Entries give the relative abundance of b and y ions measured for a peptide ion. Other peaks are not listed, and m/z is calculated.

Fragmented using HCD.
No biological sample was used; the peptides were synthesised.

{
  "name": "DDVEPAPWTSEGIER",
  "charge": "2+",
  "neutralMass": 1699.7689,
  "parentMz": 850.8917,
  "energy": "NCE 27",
  "mz_array": [1371.654,1242.611,1145.559,1074.521,1011.442,977.469,791.389,690.342,686.331,627.262,621.809,603.310,573.283,556.225,537.764,474.267,459.172,330.130,304.162,231.061,175.119],
  "intensity_array": [8,100,7,76,2,5,16,11,5,10,67,3,8,5,69,7,21,38,4,9,2],
  "label": ["y12","y11","y10","y9","b9","y8","y7","y6","y12(2+)","b6","y11(2+)","y5","y10(2+)","b5","y9(2+)","y4","b4","b3","y2","b2","y1"]
}

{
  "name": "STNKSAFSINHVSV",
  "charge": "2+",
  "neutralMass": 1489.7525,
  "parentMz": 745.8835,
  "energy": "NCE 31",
  "mz_array": [1302.680,1286.649,1188.637,1187.580,1060.542,1050.521,973.510,936.479,902.473,823.394,755.405,736.362,702.367,687.344,668.373,651.844,643.828,594.294,589.294,555.289,525.764,518.257,468.743,441.246,431.225,304.187,303.130,205.118,189.087,118.086],
  "intensity_array": [2,1,7,6,27,37,11,9,13,5,11,11,3,17,4,9,47,100,9,11,3,10,1,13,9,3,4,5,10,1],
  "label": ["y12","b12","y11","b11","y10","b10","y9","b9","y8","b8","y7","b7","y13(2+)","b13(2+)","y6","y12(2+)","b12(2+)","b11(2+)","b6","y5","b10(2+)","b5","b9(2+)","y4","b4","y3","b3","y2","b2","y1"]
}

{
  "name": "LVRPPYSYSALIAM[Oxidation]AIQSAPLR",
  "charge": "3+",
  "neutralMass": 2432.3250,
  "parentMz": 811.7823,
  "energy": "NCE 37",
  "mz_array": [1247.678,1134.594,855.505,784.468,671.383,624.343,567.801,543.325,456.293,385.256,369.261,213.160,175.119],
  "intensity_array": [55,63,36,58,91,32,28,56,43,67,28,21,100],
  "label": ["b11","b10","y8","y7","y6","b11(2+)","b10(2+)","y5","y4","y3","b3","b2","y1"]
}

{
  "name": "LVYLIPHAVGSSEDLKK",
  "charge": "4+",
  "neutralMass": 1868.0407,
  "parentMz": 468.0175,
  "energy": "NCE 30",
  "mz_array": [1267.664,1170.611,1033.552,962.515,863.447,806.425,747.420,719.393,690.878,634.336,632.361,585.809,552.970,517.280,503.319,460.921,423.226,388.292,376.223,275.208,213.160,147.113],
  "intensity_array": [4,4,16,13,18,5,16,5,39,100,3,40,3,3,5,3,11,6,5,9,33,15],
  "label": ["y12","y11","y10","y9","y8","y7","y14(2+)","y6","y13(2+)","y12(2+)","y5","y11(2+)","y15(3+)","y10(2+)","y4","y13(3+)","y12(3+)","y3","b3","y2","b2","y1"]
}

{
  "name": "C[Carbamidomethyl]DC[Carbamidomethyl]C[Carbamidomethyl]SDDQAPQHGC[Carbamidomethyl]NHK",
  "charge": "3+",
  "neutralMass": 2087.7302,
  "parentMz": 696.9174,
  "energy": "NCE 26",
  "mz_array": [1112.308,1041.271,977.437,971.820,964.857,913.212,907.344,827.328,798.185,752.326,747.313,703.797,646.283,615.267,596.126,588.770,524.741,489.222,436.096,376.666,276.065,147.113],
  "intensity_array": [8,2,19,3,20,11,100,72,6,3,63,21,20,8,6,16,12,46,31,4,40,3],
  "label": ["b9","b8","y8","b16(2+)","y16(2+)","b7","y15(2+)","y14(2+)","b6","y6","y13(2+)","y12(2+)","y11(2+)","y5","b4","y10(2+)","y9(2+)","y8(2+)","b3","y6(2+)","b2","y1"]
}

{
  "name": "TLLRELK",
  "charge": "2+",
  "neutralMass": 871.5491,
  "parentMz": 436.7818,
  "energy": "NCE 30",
  "mz_array": [771.509,726.451,658.425,613.367,545.341,484.324,389.239,386.258,363.729,329.716,328.223,307.187,273.174,260.197,242.666,215.139,147.113],
  "intensity_array": [14,23,100,45,14,16,2,20,1,5,1,3,1,31,1,24,39],
  "label": ["y6","b6","y5","b5","y4","b4","y3","y6(2+)","b6(2+)","y5(2+)","b3","b5(2+)","y4(2+)","y2","b4(2+)","b2","y1"]
}

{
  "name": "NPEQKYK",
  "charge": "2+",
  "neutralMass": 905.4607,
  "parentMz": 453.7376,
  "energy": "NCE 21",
  "mz_array": [792.425,760.362,695.372,597.299,566.330,469.204,438.271,396.716,348.190,341.146,310.176,212.103,147.113],
  "intensity_array": [12,6,12,2,11,3,4,100,4,5,9,7,9],
  "label": ["y6","b6","y5","b5","y4","b4","y3","y6(2+)","y5(2+)","b3","y2","b2","y1"]
}

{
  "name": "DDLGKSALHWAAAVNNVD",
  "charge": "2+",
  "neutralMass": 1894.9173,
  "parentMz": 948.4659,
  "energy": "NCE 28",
  "mz_array": [1552.787,1549.776,1435.733,1367.670,1336.664,1280.638,1265.627,1209.601,1194.590,1123.553,1096.517,959.458,937.474,890.952,881.947,833.439,832.413,800.415,776.897,775.392,773.379,718.370,702.342,687.331,668.836,633.317,631.305,616.294,597.799,562.280,560.267,529.262,469.241,461.199,401.167,347.156,344.145,233.113,231.061],
  "intensity_array": [3,6,35,8,28,3,25,3,26,24,15,8,29,8,79,14,100,17,4,39,5,32,8,5,49,27,6,7,8,4,8,6,3,16,6,6,7,5,6],
  "label": ["y15","b15","b14","y13","b13","y12","b12","y11","b11","b10","y10","y9","b9","y17(2+)","b17(2+)","y16(2+)","b16(2+)","b8","y15(2+)","b15(2+)","y8","b14(2+)","y7","b7","b13(2+)","b12(2+)","y6","b6","b11(2+)","b10(2+)","y5","b5","b9(2+)","y4","b4","y3","b3","y2","b2"]
}

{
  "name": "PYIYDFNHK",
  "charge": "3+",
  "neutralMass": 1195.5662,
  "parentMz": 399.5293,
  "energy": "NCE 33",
  "mz_array": [823.373,660.310,652.298,545.283,398.215,374.207,284.172,273.145,261.123,147.113],
  "intensity_array": [55,36,12,25,36,45,48,16,100,65],
  "label": ["y6","y5","b5","y4","y3","b3","y2","y4(2+)","b2","y1"]
}

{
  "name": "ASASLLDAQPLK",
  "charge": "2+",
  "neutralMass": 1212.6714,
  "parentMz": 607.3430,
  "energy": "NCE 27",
  "mz_array": [1142.642,1067.573,1055.609,984.572,954.489,897.540,857.436,784.456,729.378,671.372,658.341,571.824,556.345,543.314,528.308,492.790,485.308,449.274,430.230,392.732,357.250,317.146,260.197,230.114,159.076,147.113],
  "intensity_array": [1,2,14,35,1,31,5,100,3,68,4,1,20,7,4,3,7,4,14,1,52,15,2,2,15,10],
  "label": ["y11","b11","y10","y9","b10","y8","b9","y7","b8","y6","b7","y11(2+)","y5","b6","y10(2+)","y9(2+)","y4","y8(2+)","b5","y7(2+)","y3","b4","y2","b3","b2","y1"]
}

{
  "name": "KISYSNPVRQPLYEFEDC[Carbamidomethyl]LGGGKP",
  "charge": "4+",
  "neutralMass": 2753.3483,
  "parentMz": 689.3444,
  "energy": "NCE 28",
  "mz_array": [1256.102,1114.028,1079.483,1034.013,976.499,932.414,911.978,838.444,803.372,773.922,693.357,692.391,688.345,587.322,559.298,540.245,528.314,415.230,358.208,244.166,116.071],
  "intensity_array": [8,12,13,10,12,17,29,100,21,35,15,55,10,41,9,10,10,37,7,6,49],
  "label": ["b22(2+)","b18(2+)","y10","b17(2+)","b16(2+)","y9","b15(2+)","b14(2+)","y8","b13(2+)","b6","b12(2+)","y7","b10(2+)","b14(3+)","y10(2+)","y6","y5","y4","y2","y1"]
}

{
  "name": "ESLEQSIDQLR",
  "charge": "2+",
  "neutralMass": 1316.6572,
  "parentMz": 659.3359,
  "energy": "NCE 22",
  "mz_array": [1188.622,1143.553,1101.590,1030.469,988.506,902.410,859.463,787.383,731.405,674.299,644.373,594.815,587.267,551.299,531.289,494.757,459.209,430.235,416.262,366.206,330.166,288.203,217.082,175.119],
  "intensity_array": [1,3,6,2,31,3,51,4,100,6,42,7,16,33,90,16,29,16,22,1,17,25,15,32],
  "label": ["y10","b10","y9","b9","y8","b8","y7","b7","y6","b6","y5","y10(2+)","b5","y9(2+)","y4","y8(2+)","b4","y7(2+)","y3","y6(2+)","b3","y2","b2","y1"]
}

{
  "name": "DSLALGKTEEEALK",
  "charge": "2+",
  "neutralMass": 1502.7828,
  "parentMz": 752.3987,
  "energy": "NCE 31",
  "mz_array": [1244.600,1188.647,1117.610,1004.526,947.504,819.409,718.362,694.885,651.369,594.827,589.319,559.309,502.767,500.271,474.256,460.277,387.187,331.234,316.150,260.197,203.066,147.113],
  "intensity_array": [6,26,48,100,15,31,5,28,12,25,5,23,5,15,4,5,62,6,48,16,12,38],
  "label": ["b12","y11","y10","y9","y8","y7","y6","y13(2+)","y12(2+)","y11(2+)","y5","y10(2+)","y9(2+)","b5","y8(2+)","y4","b4","y3","b3","y2","b2","y1"]
}

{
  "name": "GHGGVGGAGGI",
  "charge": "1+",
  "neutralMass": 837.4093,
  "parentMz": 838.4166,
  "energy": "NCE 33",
  "mz_array": [781.395,707.322,650.300,644.336,593.279,587.315,530.293,522.242,465.220,431.225,408.199,374.203,317.182,309.131,252.109,246.145,195.088,189.123,132.102],
  "intensity_array": [14,17,19,21,49,7,5,30,35,22,100,10,8,70,38,13,79,6,4],
  "label": ["y10","b10","b9","y9","b8","y8","y7","b7","b6","y6","b5","y5","y4","b4","b3","y3","b2","y2","y1"]
}